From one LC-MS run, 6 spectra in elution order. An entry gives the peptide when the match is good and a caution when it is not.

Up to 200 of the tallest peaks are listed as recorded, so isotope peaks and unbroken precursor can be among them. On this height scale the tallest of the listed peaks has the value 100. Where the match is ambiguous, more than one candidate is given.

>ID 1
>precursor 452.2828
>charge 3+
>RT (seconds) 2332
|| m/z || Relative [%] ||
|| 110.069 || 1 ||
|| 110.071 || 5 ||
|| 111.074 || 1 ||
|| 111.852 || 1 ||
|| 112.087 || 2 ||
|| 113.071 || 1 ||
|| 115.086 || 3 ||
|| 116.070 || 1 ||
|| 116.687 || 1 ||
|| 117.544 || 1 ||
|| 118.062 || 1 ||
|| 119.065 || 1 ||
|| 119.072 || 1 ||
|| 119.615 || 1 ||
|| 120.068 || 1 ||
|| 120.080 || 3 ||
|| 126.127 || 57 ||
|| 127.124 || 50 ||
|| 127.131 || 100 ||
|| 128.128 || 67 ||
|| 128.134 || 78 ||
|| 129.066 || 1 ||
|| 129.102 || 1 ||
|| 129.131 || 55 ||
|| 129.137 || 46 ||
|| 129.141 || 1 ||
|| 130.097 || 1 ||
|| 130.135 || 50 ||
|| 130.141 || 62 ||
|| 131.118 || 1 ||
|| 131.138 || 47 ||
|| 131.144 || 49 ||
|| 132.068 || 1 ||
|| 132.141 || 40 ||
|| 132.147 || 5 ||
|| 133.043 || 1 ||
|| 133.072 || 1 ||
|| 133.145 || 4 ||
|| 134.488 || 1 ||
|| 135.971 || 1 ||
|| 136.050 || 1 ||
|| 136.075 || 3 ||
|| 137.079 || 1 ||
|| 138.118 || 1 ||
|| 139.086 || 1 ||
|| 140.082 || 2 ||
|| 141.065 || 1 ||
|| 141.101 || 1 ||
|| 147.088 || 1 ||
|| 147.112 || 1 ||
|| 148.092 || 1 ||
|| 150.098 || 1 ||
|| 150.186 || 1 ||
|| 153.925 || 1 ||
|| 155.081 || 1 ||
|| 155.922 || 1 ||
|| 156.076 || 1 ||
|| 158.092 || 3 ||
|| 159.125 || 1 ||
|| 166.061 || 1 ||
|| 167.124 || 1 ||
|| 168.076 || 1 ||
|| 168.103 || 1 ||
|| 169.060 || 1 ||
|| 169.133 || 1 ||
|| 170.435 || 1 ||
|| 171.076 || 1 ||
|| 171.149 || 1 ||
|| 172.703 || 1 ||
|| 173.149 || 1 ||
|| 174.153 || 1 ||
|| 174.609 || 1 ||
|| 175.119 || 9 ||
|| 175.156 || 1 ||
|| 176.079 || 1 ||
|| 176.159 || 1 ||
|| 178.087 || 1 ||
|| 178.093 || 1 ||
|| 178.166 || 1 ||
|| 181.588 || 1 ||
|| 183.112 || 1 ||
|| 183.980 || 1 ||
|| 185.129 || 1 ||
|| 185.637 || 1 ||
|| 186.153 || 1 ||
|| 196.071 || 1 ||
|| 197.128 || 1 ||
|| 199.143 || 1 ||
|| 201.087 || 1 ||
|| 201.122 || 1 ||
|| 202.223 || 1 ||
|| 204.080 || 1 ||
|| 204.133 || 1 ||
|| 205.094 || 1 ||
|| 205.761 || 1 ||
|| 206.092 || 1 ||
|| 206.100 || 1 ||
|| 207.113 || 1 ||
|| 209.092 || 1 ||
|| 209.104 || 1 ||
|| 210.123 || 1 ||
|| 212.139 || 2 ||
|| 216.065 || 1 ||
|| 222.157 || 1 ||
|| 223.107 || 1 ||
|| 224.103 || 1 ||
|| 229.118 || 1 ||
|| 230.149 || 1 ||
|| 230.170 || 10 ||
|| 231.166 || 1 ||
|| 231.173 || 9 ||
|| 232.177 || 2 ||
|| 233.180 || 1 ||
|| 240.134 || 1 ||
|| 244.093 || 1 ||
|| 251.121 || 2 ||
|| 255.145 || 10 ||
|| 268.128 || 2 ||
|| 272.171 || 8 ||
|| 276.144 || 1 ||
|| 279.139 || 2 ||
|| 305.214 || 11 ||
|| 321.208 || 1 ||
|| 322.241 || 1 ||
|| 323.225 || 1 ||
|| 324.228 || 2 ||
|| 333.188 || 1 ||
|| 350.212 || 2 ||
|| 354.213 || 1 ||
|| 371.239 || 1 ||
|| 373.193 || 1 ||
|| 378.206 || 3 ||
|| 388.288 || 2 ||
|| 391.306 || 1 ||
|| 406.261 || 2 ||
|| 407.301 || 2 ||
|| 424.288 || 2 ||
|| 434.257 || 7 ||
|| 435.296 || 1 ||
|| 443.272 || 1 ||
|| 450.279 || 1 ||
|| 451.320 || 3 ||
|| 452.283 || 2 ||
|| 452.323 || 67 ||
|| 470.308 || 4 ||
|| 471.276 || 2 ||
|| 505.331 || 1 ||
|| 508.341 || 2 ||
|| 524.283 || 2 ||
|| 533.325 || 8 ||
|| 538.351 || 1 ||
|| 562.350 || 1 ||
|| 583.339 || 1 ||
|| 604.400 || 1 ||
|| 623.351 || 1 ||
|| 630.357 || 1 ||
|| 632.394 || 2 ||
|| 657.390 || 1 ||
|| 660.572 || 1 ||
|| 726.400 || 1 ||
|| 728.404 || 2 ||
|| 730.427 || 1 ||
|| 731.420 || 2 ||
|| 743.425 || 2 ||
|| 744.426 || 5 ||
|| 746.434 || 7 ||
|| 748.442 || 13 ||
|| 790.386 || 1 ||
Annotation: no assignments
Candidates: not identified

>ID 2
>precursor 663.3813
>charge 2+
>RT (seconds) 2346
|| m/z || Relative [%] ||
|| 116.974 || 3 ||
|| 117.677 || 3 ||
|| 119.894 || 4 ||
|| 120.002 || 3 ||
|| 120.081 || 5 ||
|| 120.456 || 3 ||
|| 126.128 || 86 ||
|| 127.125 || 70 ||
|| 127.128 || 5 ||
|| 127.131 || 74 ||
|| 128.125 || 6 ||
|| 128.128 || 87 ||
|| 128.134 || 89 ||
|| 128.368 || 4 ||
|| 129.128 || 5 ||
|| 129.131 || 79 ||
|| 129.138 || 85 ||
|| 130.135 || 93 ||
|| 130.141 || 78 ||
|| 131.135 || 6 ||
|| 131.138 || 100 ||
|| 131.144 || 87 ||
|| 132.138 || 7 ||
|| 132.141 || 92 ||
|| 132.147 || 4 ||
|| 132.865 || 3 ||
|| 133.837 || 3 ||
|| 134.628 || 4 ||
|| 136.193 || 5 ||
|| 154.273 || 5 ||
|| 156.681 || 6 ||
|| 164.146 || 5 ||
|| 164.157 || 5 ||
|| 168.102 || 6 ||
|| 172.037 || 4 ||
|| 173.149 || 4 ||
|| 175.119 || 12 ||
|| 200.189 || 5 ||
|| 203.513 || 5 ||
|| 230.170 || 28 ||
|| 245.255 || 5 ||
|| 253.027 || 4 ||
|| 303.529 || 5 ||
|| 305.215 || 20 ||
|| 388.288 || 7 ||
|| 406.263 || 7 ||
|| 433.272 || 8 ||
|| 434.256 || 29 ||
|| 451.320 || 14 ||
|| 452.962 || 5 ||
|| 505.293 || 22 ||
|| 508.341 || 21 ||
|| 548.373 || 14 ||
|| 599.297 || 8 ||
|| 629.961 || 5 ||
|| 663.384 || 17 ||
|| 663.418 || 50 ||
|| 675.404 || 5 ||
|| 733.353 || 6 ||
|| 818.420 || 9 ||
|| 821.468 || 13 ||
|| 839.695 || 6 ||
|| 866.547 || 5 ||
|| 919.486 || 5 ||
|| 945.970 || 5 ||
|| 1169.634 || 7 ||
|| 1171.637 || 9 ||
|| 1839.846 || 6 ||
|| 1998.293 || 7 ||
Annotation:
  451.320 y1
  508.341 y2
  821.468 y5
  434.256 b1
  505.293 b2
  818.420 b5
  406.263 a1
  663.384 parent++
  305.215 tag ion
  126.128 tag reporter
  127.125 tag reporter
  127.128 tag reporter
  127.131 tag reporter
  128.125 tag reporter
  128.128 tag reporter
  128.134 tag reporter
  129.128 tag reporter
  129.131 tag reporter
  129.138 tag reporter
  130.135 tag reporter
  130.141 tag reporter
  131.135 tag reporter
  131.138 tag reporter
  131.144 tag reporter
  132.138 tag reporter
  132.141 tag reporter
  132.147 tag reporter
Candidates: {"(tmtpro)-EAPTDGK(tmtpro)": "doubtful"}

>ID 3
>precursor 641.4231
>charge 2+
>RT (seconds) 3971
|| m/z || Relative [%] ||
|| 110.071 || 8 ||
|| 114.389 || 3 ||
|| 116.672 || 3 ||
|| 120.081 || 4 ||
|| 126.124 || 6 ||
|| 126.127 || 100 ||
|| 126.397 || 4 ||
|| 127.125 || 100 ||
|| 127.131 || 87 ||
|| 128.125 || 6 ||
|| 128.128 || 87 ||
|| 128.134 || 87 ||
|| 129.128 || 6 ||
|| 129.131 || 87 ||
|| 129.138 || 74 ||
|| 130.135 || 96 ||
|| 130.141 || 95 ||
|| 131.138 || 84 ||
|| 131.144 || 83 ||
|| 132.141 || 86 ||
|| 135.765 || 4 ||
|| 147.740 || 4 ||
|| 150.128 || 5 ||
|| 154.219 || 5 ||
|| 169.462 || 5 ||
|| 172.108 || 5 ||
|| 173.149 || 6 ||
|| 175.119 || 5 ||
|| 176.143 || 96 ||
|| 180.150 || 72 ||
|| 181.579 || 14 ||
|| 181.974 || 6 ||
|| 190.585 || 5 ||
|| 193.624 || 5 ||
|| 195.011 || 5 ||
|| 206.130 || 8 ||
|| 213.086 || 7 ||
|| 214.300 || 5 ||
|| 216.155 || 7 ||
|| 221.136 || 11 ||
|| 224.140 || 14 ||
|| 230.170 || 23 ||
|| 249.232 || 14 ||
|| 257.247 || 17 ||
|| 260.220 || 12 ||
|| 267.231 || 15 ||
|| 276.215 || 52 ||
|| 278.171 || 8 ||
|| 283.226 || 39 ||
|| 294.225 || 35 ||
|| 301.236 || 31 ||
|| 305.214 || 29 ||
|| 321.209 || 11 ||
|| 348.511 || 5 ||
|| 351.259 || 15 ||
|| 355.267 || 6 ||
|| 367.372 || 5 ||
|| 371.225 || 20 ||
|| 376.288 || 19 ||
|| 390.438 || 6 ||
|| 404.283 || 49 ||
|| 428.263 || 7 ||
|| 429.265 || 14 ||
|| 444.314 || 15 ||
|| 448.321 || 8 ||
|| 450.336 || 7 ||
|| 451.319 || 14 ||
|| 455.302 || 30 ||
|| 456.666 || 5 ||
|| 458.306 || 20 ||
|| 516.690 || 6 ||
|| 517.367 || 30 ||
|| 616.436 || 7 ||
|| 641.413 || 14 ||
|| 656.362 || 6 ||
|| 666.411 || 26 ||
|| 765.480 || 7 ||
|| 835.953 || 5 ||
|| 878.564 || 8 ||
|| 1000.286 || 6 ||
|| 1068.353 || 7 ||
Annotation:
  451.319 y1
  666.411 y4
  765.480 y5
  878.564 y6
  404.283 b1
  517.367 b2
  616.436 b3
  376.288 a1
  305.214 tag ion
  126.124 tag reporter
  126.127 tag reporter
  127.125 tag reporter
  127.131 tag reporter
  128.125 tag reporter
  128.128 tag reporter
  128.134 tag reporter
  129.128 tag reporter
  129.131 tag reporter
  129.138 tag reporter
  130.135 tag reporter
  130.141 tag reporter
  131.138 tag reporter
  131.144 tag reporter
  132.141 tag reporter
Candidates: {"(tmtpro)-VLVGGTK(tmtpro)": "doubtful"}

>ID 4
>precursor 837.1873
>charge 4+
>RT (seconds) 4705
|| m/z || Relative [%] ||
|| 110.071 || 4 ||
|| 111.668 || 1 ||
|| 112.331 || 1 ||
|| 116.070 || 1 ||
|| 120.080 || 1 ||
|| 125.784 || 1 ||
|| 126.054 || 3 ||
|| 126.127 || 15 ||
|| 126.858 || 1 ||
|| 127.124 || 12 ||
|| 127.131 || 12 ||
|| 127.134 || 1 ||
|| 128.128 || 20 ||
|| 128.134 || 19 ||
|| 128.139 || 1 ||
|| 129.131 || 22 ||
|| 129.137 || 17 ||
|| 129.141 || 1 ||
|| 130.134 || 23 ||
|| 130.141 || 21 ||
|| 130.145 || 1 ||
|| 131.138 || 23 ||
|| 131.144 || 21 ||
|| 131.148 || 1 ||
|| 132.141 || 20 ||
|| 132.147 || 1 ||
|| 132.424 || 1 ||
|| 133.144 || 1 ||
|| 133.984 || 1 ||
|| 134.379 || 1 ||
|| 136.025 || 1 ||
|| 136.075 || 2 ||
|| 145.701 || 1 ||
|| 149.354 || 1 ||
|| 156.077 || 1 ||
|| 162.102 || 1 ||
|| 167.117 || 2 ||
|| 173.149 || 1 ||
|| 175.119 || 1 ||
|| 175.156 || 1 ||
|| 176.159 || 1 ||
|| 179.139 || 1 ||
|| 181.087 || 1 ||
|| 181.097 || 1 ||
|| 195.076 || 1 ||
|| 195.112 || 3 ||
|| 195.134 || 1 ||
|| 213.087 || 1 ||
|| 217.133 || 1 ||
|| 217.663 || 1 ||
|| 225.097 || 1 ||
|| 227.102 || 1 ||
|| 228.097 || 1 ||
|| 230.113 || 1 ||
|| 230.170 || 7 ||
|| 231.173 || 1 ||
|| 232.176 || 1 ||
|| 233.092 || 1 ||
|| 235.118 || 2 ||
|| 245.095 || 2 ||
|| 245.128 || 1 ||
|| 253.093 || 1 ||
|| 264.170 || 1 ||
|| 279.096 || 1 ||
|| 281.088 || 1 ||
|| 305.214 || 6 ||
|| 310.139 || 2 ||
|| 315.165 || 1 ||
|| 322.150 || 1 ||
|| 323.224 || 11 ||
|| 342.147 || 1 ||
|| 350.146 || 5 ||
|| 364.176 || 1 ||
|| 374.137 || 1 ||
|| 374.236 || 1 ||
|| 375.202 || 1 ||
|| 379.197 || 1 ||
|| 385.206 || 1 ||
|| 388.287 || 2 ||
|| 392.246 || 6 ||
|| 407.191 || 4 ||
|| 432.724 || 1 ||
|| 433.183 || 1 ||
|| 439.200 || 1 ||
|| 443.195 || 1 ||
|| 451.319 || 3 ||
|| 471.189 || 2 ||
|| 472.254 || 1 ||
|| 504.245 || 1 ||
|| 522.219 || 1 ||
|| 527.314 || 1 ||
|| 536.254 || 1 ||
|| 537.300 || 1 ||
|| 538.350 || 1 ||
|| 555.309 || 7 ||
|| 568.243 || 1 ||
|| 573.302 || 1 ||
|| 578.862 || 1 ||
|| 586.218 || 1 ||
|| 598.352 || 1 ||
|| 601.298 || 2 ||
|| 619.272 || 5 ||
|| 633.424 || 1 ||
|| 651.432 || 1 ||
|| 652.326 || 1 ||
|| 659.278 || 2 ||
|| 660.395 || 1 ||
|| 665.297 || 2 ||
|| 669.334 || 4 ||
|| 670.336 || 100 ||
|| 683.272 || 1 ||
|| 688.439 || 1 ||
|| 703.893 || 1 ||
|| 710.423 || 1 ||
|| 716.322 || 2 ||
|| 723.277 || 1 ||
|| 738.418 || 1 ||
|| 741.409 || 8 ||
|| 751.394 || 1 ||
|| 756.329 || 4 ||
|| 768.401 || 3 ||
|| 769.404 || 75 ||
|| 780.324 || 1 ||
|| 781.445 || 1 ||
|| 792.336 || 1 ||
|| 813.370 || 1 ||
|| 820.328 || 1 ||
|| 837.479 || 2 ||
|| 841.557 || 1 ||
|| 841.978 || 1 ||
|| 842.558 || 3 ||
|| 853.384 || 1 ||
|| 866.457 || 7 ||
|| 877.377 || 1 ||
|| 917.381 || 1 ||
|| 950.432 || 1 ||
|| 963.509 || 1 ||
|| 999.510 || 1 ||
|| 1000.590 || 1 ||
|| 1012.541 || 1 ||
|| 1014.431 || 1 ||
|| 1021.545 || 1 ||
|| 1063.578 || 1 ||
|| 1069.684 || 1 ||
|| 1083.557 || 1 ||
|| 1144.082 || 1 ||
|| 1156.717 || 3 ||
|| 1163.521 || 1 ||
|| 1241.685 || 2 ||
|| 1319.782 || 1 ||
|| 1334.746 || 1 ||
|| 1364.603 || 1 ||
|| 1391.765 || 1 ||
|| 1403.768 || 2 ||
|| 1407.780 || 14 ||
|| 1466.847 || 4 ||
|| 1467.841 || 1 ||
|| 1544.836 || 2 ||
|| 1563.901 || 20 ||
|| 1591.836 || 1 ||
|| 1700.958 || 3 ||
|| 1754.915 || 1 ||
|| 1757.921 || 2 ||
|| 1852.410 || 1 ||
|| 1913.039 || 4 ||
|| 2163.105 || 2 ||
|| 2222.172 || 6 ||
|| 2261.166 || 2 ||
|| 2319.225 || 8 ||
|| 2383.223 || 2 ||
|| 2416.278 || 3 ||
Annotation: no assignments
Candidates: no peptide assigned

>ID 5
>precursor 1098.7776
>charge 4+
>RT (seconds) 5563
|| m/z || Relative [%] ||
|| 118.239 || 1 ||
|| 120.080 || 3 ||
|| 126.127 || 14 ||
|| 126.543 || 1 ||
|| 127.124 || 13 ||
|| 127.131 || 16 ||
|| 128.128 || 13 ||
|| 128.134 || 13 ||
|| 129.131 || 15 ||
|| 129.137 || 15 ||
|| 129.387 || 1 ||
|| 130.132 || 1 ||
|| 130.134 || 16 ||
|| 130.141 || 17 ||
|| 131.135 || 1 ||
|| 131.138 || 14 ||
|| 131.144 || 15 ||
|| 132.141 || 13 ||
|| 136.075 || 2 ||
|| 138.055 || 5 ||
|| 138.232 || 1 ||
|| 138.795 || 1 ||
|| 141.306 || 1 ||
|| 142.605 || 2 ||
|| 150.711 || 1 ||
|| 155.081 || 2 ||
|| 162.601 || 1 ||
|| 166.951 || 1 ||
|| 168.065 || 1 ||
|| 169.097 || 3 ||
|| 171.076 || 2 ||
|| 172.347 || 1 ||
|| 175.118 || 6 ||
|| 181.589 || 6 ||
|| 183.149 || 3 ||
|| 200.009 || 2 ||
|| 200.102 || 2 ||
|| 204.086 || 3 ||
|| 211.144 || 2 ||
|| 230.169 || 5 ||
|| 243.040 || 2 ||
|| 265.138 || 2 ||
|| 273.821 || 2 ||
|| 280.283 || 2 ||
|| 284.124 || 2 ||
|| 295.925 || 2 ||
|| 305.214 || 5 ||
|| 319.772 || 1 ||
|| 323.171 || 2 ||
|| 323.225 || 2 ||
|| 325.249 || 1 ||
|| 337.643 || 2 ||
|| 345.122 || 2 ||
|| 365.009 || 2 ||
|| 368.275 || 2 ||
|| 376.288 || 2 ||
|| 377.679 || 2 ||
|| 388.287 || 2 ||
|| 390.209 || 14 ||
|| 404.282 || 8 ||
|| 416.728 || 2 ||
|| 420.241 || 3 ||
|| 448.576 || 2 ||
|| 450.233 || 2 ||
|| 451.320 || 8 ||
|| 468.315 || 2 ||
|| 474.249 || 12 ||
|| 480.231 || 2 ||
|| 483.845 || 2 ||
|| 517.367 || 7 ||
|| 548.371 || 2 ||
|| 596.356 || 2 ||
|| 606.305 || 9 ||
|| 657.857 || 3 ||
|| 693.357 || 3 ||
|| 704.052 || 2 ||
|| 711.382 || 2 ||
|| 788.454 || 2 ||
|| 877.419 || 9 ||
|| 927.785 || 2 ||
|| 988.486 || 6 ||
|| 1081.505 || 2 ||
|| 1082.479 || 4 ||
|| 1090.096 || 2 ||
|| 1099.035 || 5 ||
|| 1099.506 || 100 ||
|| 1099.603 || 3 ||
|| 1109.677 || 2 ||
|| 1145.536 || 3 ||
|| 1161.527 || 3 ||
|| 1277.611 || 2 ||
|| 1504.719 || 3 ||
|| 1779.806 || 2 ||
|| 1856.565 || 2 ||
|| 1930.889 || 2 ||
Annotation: no assignments
Candidates: unassigned

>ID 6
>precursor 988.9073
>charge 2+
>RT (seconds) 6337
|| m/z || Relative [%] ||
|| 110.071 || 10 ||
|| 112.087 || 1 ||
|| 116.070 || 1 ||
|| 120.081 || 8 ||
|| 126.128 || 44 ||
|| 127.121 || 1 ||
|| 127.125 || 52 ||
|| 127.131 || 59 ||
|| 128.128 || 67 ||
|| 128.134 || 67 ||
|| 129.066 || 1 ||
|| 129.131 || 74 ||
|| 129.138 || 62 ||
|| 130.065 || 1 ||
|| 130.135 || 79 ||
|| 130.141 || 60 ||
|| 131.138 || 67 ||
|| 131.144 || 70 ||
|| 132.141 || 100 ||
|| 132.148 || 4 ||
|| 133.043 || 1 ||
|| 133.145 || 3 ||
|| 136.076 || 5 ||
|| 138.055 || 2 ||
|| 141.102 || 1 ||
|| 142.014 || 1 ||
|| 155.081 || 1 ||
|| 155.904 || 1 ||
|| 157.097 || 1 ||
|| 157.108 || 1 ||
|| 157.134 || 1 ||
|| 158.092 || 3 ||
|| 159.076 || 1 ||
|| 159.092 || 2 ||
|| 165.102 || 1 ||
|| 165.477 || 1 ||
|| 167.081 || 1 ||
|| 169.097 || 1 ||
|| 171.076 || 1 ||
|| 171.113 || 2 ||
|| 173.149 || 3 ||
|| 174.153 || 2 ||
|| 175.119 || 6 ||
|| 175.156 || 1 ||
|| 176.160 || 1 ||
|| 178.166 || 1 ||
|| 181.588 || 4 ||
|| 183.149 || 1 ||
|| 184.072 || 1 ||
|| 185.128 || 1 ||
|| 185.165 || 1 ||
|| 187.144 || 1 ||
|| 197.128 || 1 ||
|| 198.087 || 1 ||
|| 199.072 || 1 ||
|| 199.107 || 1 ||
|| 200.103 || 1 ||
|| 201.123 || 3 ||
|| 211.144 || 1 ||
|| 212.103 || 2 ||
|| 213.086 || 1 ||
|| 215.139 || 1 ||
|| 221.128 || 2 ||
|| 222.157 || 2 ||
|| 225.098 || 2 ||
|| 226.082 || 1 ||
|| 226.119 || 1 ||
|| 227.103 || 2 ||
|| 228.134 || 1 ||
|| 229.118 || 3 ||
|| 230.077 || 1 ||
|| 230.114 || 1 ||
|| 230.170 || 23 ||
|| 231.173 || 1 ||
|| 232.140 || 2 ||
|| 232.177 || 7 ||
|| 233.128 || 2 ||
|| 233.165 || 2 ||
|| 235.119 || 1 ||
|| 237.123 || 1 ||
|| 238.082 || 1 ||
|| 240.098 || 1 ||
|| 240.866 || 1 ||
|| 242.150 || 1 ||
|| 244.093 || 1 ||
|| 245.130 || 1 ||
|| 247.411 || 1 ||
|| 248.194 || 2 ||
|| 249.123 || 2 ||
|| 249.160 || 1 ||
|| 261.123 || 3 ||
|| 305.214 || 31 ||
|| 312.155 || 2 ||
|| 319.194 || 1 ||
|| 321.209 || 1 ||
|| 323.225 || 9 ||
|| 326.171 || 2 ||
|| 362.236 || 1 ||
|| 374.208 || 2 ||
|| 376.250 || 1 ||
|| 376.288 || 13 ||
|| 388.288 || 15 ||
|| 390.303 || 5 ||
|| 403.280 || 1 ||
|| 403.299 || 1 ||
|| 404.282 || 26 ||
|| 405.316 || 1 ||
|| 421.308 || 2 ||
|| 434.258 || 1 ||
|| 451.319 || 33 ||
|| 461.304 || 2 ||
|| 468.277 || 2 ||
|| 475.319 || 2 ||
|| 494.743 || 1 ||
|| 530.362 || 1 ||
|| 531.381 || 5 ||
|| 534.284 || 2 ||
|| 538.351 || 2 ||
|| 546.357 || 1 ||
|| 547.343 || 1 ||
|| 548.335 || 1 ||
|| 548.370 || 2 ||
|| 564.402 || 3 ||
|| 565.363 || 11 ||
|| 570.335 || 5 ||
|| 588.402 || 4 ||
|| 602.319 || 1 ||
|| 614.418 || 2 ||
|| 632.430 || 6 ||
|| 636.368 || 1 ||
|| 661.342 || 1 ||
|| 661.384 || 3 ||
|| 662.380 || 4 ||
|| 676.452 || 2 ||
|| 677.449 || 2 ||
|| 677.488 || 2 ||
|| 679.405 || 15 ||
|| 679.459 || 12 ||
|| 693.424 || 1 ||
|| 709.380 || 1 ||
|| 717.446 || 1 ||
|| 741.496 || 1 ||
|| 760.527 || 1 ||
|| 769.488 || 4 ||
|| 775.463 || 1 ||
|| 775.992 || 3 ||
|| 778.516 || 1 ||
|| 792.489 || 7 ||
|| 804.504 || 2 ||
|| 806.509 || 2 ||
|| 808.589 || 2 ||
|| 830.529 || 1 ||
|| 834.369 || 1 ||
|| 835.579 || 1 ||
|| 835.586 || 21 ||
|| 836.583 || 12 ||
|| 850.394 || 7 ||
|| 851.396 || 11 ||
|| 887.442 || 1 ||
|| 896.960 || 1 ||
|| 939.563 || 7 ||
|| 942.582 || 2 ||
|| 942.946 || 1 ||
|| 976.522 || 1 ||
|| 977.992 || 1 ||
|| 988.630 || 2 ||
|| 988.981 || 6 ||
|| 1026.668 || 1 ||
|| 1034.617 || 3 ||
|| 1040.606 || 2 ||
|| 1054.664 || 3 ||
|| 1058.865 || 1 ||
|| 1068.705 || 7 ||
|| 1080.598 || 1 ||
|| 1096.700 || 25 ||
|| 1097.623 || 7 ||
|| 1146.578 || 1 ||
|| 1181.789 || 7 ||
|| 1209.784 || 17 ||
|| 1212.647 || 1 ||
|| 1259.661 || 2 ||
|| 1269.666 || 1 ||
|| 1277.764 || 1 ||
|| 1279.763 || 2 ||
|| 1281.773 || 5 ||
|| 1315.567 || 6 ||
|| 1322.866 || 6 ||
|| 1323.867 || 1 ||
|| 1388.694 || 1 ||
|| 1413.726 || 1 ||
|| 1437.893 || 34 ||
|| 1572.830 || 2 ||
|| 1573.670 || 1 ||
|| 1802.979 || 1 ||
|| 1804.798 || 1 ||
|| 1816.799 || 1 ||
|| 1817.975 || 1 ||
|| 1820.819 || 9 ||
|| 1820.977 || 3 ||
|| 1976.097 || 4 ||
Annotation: no assignments
Candidates: no peptide assigned

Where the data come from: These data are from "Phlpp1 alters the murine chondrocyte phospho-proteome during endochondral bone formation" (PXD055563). Sample from Mus musculus. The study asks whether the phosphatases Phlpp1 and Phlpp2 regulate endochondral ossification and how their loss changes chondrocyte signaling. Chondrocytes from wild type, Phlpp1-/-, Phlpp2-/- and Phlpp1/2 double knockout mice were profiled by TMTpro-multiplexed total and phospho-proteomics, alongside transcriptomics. The sample: material: chondrocytes; extract: total protein (unenriched); fraction: 07. Digested with trypsin. For these measurements the instrument was Orbitrap Fusion Lumos.